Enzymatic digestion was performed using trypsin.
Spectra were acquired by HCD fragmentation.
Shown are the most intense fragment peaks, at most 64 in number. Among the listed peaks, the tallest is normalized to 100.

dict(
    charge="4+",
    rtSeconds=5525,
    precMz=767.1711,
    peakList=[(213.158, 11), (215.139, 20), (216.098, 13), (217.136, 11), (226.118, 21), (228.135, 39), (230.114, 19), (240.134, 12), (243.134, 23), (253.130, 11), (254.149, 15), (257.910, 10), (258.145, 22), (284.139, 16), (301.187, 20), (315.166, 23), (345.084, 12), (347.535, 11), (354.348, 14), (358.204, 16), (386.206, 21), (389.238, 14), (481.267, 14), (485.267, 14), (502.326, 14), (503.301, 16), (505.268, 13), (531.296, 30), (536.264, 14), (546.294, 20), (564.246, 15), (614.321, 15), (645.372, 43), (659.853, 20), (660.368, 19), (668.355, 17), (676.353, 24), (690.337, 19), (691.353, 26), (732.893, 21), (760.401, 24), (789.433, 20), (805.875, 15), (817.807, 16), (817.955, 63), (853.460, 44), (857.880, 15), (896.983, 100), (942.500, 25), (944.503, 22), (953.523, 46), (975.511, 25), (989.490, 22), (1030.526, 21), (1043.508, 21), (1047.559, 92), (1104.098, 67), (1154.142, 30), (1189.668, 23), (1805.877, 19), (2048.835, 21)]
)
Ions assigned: [(213.158, "int. VL"), (215.139, "int. EL-CO"), (216.098, "int. SAG"), (228.135, "b3"), (230.114, "int. SAA"), (243.134, "int. EL"), (258.145, "y2-H2O"), (315.166, "int. GVSA"), (389.238, "y3"), (502.326, "y4"), (503.301, "a6"), (531.296, "b6"), (676.353, "y12^2+"), (732.893, "y13^2+"), (760.401, "b9"), (789.433, "y14^2+"), (817.955, "y15^2+"), (853.460, "y16^2+"), (896.983, "y17^2+"), (944.503, "y8"), (953.523, "y18^2+"), (1047.559, "y20^2+"), (1104.098, "y21^2+")]
Candidates: {"AGVFGVSAAVLGMLSAGLIGGHRPSEELLEK": "99%"}
Elemental formula: C136H225N37O41S | Calculated monoisotopic mass: 3064.6379 Da | Precursor mass error: +5.7 ppm | Explained intensity: 53% | Backbone bonds with an ion: 15 of 30 | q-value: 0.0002 | Neutral mass: 3064.655 Da | Stretches of unproven order: A1-V3, F4-V6, S7-A9, G12-M13, G20-R23, P24-E27, L29-K31